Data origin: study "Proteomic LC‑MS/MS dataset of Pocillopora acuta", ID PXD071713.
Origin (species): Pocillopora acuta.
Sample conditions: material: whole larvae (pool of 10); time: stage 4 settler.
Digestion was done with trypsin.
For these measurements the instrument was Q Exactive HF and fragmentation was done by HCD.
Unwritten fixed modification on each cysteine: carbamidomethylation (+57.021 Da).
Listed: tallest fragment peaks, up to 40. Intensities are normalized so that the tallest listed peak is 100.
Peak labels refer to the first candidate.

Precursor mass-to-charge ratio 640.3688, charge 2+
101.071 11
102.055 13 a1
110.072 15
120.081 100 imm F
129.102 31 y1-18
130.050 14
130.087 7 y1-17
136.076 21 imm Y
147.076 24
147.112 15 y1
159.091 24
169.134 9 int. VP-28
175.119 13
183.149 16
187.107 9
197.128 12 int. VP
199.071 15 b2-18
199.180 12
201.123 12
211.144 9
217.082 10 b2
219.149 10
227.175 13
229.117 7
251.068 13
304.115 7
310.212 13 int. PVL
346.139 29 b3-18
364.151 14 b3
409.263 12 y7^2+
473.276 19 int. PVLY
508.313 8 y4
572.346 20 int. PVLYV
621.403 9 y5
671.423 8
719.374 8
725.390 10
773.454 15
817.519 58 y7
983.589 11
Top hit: ESFVPVLYVVK 99%
Mods: none; Elemental formula: C63H98N12O16; Error: +0.5 ppm; Explained intensity: 61%; Bond coverage: 6 of 10; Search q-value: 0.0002; Measured neutral mass: 1278.723 Da